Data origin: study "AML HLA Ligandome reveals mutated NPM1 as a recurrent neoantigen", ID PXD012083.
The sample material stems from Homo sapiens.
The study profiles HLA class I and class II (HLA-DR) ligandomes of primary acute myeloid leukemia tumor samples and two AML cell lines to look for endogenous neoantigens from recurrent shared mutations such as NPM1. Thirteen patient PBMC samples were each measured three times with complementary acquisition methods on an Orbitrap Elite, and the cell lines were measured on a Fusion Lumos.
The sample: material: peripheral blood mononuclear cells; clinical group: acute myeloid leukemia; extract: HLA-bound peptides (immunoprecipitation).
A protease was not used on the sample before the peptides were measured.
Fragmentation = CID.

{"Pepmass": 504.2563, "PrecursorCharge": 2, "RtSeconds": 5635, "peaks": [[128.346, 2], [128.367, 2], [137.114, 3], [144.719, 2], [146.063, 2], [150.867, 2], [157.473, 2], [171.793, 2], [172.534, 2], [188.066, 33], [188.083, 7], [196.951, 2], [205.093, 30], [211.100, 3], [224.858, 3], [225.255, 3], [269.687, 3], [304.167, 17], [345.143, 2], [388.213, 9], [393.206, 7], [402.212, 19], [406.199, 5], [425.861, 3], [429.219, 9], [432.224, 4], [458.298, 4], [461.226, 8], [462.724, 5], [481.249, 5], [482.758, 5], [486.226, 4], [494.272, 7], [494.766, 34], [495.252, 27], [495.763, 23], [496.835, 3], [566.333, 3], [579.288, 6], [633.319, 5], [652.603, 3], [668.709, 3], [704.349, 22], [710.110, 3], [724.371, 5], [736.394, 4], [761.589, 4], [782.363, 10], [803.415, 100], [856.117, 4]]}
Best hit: GSQRFGAVW - 0.95
Monoisotopic mass: 1006.4985 Da
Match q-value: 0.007
Species: Homo sapiens
Explained peaks: {"205.093": "y(1)", "304.167": "y(2)", "393.206": "b(8)-H2O++", "402.212": "b(8)++", "429.219": "b(4)", "432.224": "y(4)", "495.252": "parent-H2O++", "579.288": "y(5)", "633.319": "b(6)", "704.349": "b(7)", "803.415": "b(8)"}